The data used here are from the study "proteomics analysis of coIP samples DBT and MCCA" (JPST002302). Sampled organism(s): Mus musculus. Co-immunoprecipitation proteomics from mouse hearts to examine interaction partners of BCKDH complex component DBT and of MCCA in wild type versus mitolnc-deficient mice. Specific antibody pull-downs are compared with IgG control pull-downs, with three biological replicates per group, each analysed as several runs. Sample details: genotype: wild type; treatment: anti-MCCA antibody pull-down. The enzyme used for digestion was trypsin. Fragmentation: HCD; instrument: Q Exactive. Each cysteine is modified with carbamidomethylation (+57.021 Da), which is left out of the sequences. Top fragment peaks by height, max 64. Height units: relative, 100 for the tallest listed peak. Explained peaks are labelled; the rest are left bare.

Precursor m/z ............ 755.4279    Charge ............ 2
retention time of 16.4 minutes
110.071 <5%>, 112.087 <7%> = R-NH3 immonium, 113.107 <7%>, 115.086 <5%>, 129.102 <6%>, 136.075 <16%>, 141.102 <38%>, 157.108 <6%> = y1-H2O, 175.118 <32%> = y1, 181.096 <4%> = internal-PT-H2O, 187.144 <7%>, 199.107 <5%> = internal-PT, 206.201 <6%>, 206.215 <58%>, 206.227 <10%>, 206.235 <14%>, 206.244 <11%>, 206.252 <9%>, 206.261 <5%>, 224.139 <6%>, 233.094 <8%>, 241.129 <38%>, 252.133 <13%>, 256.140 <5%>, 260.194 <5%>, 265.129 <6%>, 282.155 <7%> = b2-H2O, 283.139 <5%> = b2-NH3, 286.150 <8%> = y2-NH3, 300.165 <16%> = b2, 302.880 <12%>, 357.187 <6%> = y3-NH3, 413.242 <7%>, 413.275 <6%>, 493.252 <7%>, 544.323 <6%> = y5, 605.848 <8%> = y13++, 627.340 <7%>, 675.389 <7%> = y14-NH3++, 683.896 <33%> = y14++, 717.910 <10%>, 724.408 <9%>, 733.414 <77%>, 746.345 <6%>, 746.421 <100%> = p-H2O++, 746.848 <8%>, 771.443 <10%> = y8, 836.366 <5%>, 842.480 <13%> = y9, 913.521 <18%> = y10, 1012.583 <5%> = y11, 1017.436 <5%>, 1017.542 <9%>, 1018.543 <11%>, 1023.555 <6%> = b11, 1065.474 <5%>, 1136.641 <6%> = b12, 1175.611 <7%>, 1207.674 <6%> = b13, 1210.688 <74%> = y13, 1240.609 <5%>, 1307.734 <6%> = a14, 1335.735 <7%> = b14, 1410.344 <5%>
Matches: {"(ac)-TRPTVAAGAVGLAQR": "80%", "other": "20%"}
Observed mass: 1508.841 Da